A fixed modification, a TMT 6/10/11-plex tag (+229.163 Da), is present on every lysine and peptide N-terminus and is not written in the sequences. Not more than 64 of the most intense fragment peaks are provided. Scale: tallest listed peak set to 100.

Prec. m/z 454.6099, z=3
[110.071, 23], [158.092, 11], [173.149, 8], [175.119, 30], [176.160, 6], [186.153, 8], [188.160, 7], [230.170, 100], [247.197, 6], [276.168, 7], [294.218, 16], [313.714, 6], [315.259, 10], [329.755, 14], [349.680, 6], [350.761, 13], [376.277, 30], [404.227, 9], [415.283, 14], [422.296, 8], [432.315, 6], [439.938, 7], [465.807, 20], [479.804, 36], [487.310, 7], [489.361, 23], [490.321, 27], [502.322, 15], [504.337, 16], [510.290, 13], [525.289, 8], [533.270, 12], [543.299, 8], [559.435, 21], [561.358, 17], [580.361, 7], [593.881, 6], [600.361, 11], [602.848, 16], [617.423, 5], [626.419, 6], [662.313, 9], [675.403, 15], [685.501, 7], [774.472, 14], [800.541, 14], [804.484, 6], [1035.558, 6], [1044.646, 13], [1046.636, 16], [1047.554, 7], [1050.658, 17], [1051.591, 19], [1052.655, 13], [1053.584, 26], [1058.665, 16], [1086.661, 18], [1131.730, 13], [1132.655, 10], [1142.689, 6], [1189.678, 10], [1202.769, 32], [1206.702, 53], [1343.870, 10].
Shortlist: {"LKEEQTR": 0.80, "other": 0.20}
Observed mass: 1360.808 Da
Matched peaks:
whole tag	230.170
b4^2+	479.804
y1	175.119
b5	1086.661
a5	1058.665
b3^2+	415.283
y6^2+	510.290
b2^2+	350.761
y4	533.270
y1-NH3	158.092
a1	315.259
y3	404.227
y5	662.313
y2	276.168

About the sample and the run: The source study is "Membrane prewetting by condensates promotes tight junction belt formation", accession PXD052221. Organism: Canis lupus familiaris. The sample: strain: MDCK-II. Enzymatic digestion was performed using trypsin. Measurements were performed with Orbitrap Fusion Lumos as the instrument.